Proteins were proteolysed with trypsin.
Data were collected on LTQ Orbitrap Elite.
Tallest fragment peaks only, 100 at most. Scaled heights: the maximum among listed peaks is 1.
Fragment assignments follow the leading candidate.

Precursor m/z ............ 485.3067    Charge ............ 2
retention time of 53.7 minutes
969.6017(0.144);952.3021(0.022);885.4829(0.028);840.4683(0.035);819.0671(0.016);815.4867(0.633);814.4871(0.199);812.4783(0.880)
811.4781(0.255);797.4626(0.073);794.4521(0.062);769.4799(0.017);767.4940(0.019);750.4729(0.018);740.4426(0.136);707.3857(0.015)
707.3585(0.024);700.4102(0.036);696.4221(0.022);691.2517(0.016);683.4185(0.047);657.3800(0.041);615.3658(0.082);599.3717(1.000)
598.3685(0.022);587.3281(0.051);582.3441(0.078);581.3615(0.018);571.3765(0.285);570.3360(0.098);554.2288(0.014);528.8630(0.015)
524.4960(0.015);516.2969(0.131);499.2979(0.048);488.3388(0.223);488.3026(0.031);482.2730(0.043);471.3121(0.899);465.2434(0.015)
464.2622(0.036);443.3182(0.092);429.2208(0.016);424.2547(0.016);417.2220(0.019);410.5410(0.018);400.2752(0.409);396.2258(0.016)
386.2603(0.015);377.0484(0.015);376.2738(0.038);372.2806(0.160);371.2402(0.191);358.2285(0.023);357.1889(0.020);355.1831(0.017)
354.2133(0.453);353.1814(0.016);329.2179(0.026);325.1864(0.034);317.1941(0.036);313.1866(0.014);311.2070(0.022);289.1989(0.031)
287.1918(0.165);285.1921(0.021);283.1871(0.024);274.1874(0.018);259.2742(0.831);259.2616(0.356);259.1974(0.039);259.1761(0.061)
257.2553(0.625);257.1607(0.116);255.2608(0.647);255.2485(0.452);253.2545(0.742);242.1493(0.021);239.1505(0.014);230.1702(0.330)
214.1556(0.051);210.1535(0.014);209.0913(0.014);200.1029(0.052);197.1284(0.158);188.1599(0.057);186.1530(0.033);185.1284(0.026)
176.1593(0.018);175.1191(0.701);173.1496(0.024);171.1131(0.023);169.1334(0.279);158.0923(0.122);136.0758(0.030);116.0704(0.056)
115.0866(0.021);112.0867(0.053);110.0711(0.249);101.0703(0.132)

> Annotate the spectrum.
{"599.3717": "b4", "471.3121": "b3", "175.1191": "y1", "354.2133": "y3-NH3", "400.2752": "b2", "230.1702": "cleaved tag", "571.3765": "a4", "371.2402": "y3", "287.1918": "b1", "372.2806": "a2", "969.6017": "precursor", "101.0703": "Q immonium", "158.0923": "y1-NH3", "257.1607": "y2-NH3", "570.3360": "y5", "443.3182": "a3", "582.3441": "b4-NH3", "112.0867": "R-NH3 immonium", "499.2979": "y4", "683.4185": "y6", "482.2730": "y4-NH3", "259.1974": "a1", "325.1864": "int. QPV", "696.4221": "b5", "581.3615": "b4-H2O", "274.1874": "y2", "396.2258": "int. AQPV", "313.1866": "int. LAQ"}

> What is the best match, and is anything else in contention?
(+229.16)-GLAQPVR
Estimated probability: 99%

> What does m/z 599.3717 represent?
m/z 599.3717 is due to b4, that is, the first 4 residues (GLAQ), charge 1+.

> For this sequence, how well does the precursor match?
Compared with the calculated m/z (485.3058), the error amounts to +1.9 ppm.

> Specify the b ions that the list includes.
b1, b2, b3, b4 and b5.